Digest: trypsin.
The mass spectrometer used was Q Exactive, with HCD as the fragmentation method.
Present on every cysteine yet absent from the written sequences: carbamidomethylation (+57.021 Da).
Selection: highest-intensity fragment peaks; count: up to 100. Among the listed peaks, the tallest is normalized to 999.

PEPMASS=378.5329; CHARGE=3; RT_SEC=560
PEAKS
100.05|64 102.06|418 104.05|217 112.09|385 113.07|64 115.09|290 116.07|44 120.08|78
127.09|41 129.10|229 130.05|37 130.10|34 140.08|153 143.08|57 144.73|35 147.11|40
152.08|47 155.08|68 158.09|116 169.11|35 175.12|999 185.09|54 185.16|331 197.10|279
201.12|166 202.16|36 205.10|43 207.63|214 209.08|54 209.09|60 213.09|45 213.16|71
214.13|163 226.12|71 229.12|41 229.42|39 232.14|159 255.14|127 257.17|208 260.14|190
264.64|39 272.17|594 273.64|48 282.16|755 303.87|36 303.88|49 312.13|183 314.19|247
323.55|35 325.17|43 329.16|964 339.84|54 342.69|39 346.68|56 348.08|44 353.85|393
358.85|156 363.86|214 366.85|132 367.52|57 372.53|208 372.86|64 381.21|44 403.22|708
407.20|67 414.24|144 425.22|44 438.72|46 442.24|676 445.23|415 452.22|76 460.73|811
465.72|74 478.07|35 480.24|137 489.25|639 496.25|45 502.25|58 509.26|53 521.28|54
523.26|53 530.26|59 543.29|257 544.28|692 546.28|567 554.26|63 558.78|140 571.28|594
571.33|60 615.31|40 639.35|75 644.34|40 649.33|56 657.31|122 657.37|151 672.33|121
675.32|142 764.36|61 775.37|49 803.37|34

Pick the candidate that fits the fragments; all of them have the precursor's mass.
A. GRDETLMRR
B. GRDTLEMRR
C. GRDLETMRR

Best fit: C
b and y ions with a match: 8 for A, 9 for B and 12 for C.

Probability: 0.99
Explained peaks:
mz,ion
175.12,y1
282.16,y4^2+
346.68,y5^2+
403.22,y6^2+
460.73,y7^2+
214.13,b2
329.16,b3
442.24,b4
571.28,b5
672.33,b6
803.37,b7
480.24,b8^2+
158.09,y1-NH3
314.19,y2-NH3
445.23,y3-NH3
546.28,y4-NH3
273.64,y4-NH3^2+
675.32,y5-NH3
452.22,y7-NH3^2+
197.10,b2-NH3
312.13,b3-NH3
425.22,b4-NH3
414.24,a4
543.29,a5
644.34,a6
372.53,prec-H2O^3+
372.86,prec-NH3^3+
201.12,int. DL-CO
229.12,int. DL
102.06,imm. E
104.05,imm. M
112.09,imm. R-NH3